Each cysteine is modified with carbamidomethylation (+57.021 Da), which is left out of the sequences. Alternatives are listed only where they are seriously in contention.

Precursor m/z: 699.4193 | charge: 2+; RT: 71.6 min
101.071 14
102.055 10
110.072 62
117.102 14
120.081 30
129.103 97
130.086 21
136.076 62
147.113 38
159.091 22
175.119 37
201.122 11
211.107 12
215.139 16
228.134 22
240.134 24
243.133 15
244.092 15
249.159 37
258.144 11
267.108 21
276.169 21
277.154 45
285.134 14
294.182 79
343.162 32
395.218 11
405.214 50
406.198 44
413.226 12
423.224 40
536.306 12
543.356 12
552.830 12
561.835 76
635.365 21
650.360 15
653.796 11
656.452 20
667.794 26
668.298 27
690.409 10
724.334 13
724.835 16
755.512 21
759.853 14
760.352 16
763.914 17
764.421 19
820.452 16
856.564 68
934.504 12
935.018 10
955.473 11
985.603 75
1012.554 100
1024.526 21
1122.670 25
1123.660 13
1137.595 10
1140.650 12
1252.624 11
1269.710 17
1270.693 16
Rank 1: KFHETVIAALLR
Chance of being right: 99%
PTMs: none | Matched intensity: 32% | Bonds covered: 8 of 11 | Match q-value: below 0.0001 | From protein: Ran-binding protein 6 (RANBP6, O60518) | Measured neutral mass: 1396.824 Da | Order not fixed by the main ion series: A8-L11
Identified fragments:
101.071 14 none
102.055 10 immonium E
110.072 62 immonium H
117.102 14 none
120.081 30 immonium F
129.103 97 none
130.086 21 none
136.076 62 none
147.113 38 none
159.091 22 none
175.119 37 y1
201.122 11 none
211.107 12 none
215.139 16 none
228.134 22 none
240.134 24 none
243.133 15 none
244.092 15 none
249.159 37 none
258.144 11 none
267.108 21 none
276.169 21 b2
277.154 45 none
285.134 14 none
294.182 79 none
343.162 32 none
395.218 11 b3-H2O
405.214 50 none
406.198 44 none
413.226 12 b3
423.224 40 none
536.306 12 none
543.356 12 y5
552.830 12 y10-H2O++
561.835 76 y10++
635.365 21 y11++
650.360 15 none
653.796 11 none
656.452 20 y6
667.794 26 none
668.298 27 none
690.409 10 prec-H2O++
724.334 13 none
724.835 16 none
755.512 21 y7
759.853 14 none
760.352 16 none
763.914 17 none
764.421 19 none
820.452 16 none
856.564 68 y8
934.504 12 none
935.018 10 none
955.473 11 none
985.603 75 y9
1012.554 100 none
1024.526 21 none
1122.670 25 y10
1123.660 13 none
1137.595 10 none
1140.650 12 none
1252.624 11 none
1269.710 17 y11
1270.693 16 none

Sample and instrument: The sample was sourced from Homo sapiens. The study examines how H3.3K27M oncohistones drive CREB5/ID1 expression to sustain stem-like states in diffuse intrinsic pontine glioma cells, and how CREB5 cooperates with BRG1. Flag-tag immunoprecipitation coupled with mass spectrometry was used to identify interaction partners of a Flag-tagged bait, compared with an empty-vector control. Sample details: material: anti-Flag immunoprecipitate from whole-cell lysate; extract: Flag affinity pull-down, SDS-PAGE gel bands. Protease: trypsin. Mass spectrometer Q Exactive HF, fragmentation HCD.